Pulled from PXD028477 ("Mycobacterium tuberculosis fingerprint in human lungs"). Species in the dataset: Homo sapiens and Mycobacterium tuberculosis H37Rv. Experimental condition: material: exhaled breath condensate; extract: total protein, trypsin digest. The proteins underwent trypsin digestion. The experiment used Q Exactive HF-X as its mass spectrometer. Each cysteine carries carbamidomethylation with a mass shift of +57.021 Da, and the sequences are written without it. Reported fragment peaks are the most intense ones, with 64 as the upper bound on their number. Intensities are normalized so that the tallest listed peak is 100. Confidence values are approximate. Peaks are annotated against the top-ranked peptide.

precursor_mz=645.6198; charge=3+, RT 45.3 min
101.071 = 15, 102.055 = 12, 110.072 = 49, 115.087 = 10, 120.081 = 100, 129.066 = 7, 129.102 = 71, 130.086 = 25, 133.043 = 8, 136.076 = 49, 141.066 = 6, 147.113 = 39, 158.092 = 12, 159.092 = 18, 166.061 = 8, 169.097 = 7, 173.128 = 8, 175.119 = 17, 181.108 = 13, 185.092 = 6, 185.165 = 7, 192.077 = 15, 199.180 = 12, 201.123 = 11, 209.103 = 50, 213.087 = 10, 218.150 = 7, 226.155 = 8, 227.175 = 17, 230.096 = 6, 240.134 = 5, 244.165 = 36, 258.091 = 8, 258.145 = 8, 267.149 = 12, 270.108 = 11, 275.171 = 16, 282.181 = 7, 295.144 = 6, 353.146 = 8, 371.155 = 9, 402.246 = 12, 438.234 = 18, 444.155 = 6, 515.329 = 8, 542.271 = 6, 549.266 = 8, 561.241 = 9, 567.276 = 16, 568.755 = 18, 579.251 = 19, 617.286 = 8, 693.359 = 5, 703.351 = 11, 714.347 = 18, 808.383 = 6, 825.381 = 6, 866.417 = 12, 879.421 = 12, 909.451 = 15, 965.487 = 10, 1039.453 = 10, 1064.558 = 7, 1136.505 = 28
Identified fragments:
- y1 +K, 147.113
- y2 +P, 244.165
- y6, 693.359
- y7 +D, 808.383
- y8 +A, 879.421
- y9 +C, 1039.453
- y10 +P, 1136.505
- y10++, 568.755
- b2 +FF, 295.144
- y1-H2O, 129.102
- y1-NH3, 130.086
- y2-H2O, 226.155
- a2, 267.149
- internal PCAD, 444.155
- Q immonium, 101.071
- F immonium, 120.081
- C(cam) immonium, 133.043
Sequence: FFSASCVPCADQSSFPK
ID confidence: 99%
Other possibilities: none found
Formula: C85H123N21O27S2 | Monoisotopic mass: 1933.8339 Da | Error: +1.9 ppm | Bond coverage: 8 of 16 | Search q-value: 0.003 | Organism: Bos taurus | Termini: one end was not made by the enzyme